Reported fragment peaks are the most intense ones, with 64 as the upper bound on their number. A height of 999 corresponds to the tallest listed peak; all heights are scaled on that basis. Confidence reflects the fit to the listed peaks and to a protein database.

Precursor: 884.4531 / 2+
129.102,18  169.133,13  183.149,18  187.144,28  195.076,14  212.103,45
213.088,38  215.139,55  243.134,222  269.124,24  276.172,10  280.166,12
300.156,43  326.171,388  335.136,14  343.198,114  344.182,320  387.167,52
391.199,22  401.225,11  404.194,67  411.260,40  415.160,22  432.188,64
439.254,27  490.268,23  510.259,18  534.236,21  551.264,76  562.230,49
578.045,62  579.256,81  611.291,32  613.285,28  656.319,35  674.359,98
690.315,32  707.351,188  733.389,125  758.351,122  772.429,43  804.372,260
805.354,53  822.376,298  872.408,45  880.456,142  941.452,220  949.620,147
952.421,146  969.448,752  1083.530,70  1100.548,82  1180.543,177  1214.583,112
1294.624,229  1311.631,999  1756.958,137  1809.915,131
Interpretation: IETIPNGYFKDFPNL - confident
Modified residues: none
Chemical formula: C84H122N18O24
Calculated monoisotopic mass: 1766.8879 Da
Error: +2.1 ppm
Intensity explained: 46%
Bond coverage: 9 of 14
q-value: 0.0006
Observed mass: 1766.892 Da
Termini: one end was not made by the enzyme
Residues whose order the peaks leave open: I1-E2, G7-Y8, K10-D11, P13-L15
Assigned peaks: 343.198: y3, 490.268: y4, 733.389: y6, 880.456: y7, 1100.548: y9, 1214.583: y10, 1311.631: y11, 656.319: y11++, 243.134: b2, 344.182: b3, 326.171: b3-H2O, 439.254: b4-H2O, 215.139: a2, 212.103: PN internal, 269.124: PNG internal, 276.172: FK internal, 335.136: NGY internal, 391.199: FKD internal, 432.188: PNGY internal, 579.256: PNGYF internal, 707.351: PNGYFK internal

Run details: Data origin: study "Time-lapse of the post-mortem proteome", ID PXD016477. In terms of species, the sample is from Mus musculus. Dentaries cleaned, crushed, HCl-demineralised; pellet resuspended in ammonium bicarbonate/DTT/urea, trypsin digested; nano-LC C18 120 min gradient on Q Exactive, DDA top-10, label-free spectral counting. Recorded for this sample: strain: CBB6F1; material: mandible (dentary); genotype: wild type; treatment: post-mortem at 21 °C; time: 24 h post-mortem. Cleaved with trypsin. Run on Q Exactive.